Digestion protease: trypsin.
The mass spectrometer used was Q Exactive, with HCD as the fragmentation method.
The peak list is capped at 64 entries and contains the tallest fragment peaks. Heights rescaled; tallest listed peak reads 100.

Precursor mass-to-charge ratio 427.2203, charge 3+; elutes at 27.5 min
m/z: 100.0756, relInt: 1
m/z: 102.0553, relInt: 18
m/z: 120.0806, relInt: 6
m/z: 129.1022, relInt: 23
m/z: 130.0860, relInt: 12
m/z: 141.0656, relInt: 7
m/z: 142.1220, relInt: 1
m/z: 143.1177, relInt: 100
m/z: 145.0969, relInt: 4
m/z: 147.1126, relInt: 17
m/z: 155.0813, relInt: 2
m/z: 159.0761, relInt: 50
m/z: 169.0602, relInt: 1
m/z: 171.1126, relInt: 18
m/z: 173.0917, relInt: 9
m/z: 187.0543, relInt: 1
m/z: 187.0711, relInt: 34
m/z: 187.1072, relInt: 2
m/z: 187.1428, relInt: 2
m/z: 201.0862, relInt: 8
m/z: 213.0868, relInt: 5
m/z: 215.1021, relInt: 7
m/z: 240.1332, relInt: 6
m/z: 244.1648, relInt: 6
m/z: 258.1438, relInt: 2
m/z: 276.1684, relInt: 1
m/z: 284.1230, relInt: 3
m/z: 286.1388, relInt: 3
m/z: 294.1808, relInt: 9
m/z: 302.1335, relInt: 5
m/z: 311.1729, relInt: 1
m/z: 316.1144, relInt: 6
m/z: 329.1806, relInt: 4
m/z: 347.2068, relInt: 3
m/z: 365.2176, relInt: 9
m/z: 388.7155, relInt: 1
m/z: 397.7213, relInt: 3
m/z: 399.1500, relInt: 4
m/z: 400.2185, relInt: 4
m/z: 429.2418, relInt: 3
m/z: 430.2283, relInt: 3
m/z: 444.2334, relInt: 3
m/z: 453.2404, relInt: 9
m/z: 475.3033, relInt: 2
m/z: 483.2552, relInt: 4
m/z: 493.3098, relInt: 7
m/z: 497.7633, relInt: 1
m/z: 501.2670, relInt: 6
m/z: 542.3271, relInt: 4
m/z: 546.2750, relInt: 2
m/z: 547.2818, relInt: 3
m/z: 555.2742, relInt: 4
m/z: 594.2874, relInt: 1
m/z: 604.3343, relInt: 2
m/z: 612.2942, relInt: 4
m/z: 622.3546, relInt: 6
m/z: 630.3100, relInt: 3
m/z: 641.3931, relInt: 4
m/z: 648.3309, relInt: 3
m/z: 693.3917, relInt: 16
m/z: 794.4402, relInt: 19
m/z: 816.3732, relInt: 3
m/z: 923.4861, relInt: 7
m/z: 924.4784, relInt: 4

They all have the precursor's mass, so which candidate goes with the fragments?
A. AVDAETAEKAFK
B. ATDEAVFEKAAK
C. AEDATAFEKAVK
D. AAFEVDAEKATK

Option: A; peptide: AVDAETAEKAFK. Matched b and y ions per candidate: 13 for A, 5 for B, 3 for C and 1 for D.

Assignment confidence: very strong, 99%
Annotated peaks:
ion	m/z
immonium E	102.0553
immonium F	120.0806
y1-H2O+	129.1022
y1-NH3+	130.0860
a2+	143.1177
internal TA-CO	145.0969
y1+	147.1126
internal TA-H2O	155.0813
internal DA-CO	159.0761
b2+	171.1126
internal TA	173.0917
internal DA	187.0711
internal VD-CO	187.1072
internal AE	201.0862
internal VD	215.1021
a3+	258.1438
y2-H2O+	276.1684
internal AET-H2O	284.1230
b3+	286.1388
y2+	294.1808
internal AET	302.1335
internal AEK-H2O	311.1729
internal DAE	316.1144
internal AEK	329.1806
y3-H2O+	347.2068
y3+	365.2176
y7-H2O++	388.7155
y7++	397.7213
internal AEKA	400.2185
internal TAEK	430.2283
y8-H2O++	453.2404
y4-H2O+	475.3033
y4+	493.3098
y9++	497.7633
y10-H2O++	546.2750
y10++	555.2742
y5+	622.3546
y6+	693.3917
y7+	794.4402
y8+	923.4861